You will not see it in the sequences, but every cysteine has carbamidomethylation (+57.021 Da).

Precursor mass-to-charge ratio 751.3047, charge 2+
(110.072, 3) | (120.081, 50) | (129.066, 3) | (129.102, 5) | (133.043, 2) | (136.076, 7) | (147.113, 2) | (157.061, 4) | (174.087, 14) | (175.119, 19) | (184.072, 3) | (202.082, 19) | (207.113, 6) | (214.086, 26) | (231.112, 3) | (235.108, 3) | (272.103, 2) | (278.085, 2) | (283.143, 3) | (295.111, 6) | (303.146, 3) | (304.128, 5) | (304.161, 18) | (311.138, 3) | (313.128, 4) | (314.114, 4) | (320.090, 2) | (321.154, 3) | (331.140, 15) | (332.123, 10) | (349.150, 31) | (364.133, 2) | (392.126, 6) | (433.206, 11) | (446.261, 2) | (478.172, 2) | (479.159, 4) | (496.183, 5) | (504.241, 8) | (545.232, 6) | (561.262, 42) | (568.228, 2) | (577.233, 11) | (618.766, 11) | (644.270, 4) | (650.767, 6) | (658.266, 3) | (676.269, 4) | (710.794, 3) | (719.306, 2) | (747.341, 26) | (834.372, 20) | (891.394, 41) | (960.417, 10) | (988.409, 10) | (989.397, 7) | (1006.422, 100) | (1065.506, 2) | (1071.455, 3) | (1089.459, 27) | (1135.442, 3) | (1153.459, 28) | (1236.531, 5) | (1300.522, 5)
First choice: NSFM[Oxidation]N[Deamidated]GSWGAEER - firm
PTMs: oxidation on M4 and deamidation on N5
Chemical formula: C62H88N18O24S
Bonds covered: 11 of 12
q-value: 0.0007
Protein: Galectin-4 (Lgals4, Q8K419)
Protein positions: 252-264
Species: Mus musculus
Order not fixed by the main ion series: N1-S2
Labelled peaks: 1006.422 (y(9)), 120.081 (Imm-F), 561.262 (y(5)), 891.394 (y(8)), 349.150 (b(3)), 1153.459 (y(10)), 1089.459 (y(10)-64), 747.341 (y(6)), 834.372 (y(7)), 202.082 (b(2)), 175.119 (y(1)), 304.161 (y(2)), 331.140 (b(3)-18), 174.087 (a(2)), 577.233 (y(10)(2+)), 433.206 (y(3)), 618.766 (y(11)-64(2+)), 332.123 (b(3)-17), 988.409 (y(9)-18), 504.241 (y(4)), 989.397 (y(9)-17), 207.113 (int SF-28), 650.767 (y(11)(2+)), 545.232 (y(10)-64(2+)), 295.111 (int FM[Oxidation]), 496.183 (b(4)), 1236.531 (y(11)-64), 1300.522 (y(11)), 479.159 (b(4)-17), 1135.442 (y(10)-18), 184.072 (b(2)-18), 321.154 (a(3)), 129.066 (int GA), 235.108 (int SF), 719.306 (precursor-64(2+)), 320.090 (int M[Oxidation]N[Deamidated]G), 568.228 (y(10)-18(2+)), 478.172 (b(4)-18)

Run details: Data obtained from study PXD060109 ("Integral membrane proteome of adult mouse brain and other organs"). Source species: Mus musculus. Digestion: trypsin.